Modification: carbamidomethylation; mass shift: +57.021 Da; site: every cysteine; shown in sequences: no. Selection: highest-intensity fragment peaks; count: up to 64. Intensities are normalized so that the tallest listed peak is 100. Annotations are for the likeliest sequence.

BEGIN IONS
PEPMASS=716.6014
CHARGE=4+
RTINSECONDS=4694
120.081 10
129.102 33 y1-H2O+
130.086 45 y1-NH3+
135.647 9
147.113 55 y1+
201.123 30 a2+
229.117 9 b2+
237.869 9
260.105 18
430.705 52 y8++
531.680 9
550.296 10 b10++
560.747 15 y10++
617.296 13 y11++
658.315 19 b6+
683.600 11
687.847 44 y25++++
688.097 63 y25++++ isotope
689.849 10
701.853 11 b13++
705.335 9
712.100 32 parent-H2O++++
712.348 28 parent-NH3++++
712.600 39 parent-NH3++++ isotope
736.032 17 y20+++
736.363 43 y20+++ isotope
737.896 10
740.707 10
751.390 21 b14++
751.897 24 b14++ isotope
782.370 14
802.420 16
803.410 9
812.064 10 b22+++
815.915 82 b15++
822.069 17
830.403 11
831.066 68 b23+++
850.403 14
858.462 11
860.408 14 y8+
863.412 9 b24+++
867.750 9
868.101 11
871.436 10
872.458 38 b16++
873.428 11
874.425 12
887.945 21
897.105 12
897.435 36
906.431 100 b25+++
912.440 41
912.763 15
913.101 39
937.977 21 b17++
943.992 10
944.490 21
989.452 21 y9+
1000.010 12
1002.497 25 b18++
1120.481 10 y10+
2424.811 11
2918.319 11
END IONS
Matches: {"DLASRDVVSRAMTVEIMEGRGCGPEK": 0.99}
Mods: only the fixed ones
Molecular formula: C116H199N37O41S3
Monoisotopic mass: 2862.3786 Da
Error: -0.7 ppm
Explained intensity: 68%
Bonds covered: 14 of 25
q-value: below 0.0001
Measured neutral mass: 2862.376 Da

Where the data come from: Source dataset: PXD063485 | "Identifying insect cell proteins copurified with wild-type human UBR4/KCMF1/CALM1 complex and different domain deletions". The sample was obtained from Trichoplusia ni. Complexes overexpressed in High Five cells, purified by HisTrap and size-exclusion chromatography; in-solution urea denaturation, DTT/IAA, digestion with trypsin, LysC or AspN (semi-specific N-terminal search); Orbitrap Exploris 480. Sample conditions: strain: High Five cells; material: purified recombinant human UBR4/KCMF1/CALM1 complex with copurified insect proteins; extract: HisTrap affinity and size-exclusion purification. Enzyme: trypsin. Recorded with HCD fragmentation (instrument: Orbitrap Exploris 480).